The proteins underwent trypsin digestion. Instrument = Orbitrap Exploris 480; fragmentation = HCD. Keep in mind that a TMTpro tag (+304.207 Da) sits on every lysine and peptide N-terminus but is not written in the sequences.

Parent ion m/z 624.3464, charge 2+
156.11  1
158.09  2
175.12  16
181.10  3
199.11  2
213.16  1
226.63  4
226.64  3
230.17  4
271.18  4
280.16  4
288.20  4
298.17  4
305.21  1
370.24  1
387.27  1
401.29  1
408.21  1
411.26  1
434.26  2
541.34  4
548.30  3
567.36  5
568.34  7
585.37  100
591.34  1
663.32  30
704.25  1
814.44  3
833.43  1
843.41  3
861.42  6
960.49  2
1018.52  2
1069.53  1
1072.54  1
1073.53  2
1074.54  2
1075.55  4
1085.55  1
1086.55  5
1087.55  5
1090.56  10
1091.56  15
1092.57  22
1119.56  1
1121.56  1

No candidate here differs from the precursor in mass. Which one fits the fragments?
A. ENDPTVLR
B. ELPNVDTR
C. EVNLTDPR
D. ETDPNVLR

Candidate A. Number of matched b and y ions: 10 for A, 3 for B, 3 for C and 7 for D.

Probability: 99%
Peak assignments: y5 at 585.37, b3 at 663.32, y1 at 175.12, y5-NH3 at 568.34, b5 at 861.42, y5-H2O at 567.36, internal PTV at 298.17, internal PTV-H2O at 280.16, y2 at 288.20, y2-NH3 at 271.18, y7 at 814.44, b5-H2O at 843.41, internal PT-H2O at 181.10, b2 at 548.30, b1 at 434.26, y1-NH3 at 158.09, internal PT at 199.11, b6 at 960.49, y3-NH3 at 370.24, y3 at 387.27, internal PTVL at 411.26, internal VL at 213.16, a5 at 833.43, whole tag at 305.21